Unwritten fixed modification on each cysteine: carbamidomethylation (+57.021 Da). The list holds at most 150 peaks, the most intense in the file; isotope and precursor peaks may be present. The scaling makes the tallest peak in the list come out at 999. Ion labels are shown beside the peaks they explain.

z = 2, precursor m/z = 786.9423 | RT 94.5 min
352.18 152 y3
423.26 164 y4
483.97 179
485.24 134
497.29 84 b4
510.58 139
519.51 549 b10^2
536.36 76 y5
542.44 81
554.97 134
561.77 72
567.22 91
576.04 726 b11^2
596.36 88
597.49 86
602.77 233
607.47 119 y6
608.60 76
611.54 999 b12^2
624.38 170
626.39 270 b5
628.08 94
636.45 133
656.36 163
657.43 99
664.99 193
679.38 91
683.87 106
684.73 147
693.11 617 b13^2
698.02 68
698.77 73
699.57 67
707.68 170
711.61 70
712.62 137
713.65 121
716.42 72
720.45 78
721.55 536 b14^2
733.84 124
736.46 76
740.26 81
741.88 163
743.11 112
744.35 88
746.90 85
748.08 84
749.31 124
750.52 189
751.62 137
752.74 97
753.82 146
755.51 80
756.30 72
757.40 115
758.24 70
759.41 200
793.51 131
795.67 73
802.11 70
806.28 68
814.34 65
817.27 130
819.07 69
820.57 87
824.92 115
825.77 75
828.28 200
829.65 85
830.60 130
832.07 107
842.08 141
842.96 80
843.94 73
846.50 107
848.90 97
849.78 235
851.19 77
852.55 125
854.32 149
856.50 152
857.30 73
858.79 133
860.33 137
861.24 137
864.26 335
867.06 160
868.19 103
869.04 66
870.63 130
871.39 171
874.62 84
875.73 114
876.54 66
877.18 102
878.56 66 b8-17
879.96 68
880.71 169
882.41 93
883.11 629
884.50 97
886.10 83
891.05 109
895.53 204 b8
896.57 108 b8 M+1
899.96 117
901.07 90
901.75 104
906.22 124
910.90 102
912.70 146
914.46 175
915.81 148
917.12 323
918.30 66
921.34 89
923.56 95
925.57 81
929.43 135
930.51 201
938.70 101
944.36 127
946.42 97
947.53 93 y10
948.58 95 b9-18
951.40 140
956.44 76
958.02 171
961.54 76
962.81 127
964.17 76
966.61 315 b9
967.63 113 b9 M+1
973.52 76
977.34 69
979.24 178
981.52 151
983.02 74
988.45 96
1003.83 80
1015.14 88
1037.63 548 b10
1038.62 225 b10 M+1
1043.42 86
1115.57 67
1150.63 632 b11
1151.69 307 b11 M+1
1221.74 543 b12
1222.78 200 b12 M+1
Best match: RIINEPTAAAIAYGL [very strong]
Formula: C71H117N19O21 | Theoretical neutral mass: 1571.8671 Da | Explained intensity: 34% | Bond coverage: 9 of 14 | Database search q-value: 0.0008 | Observed mass: 1571.870 Da | Cleavage: one end was not made by the enzyme | Residues the ladder does not order: R1-N4, P6-A8

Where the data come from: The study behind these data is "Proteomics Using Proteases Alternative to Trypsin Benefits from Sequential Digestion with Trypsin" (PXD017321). The biological source of the sample is Schizosaccharomyces pombe OY26. Conditions of this sample: strain: oy26; material: whole cell lysate; extract: in-gel digest with AspN. Proteins were subjected to digestion with Asp-N. Mass spectrometer: LTQ Orbitrap Elite. Fragmentation method: CID. Expect fragment mass errors of up to 0.5 m/z.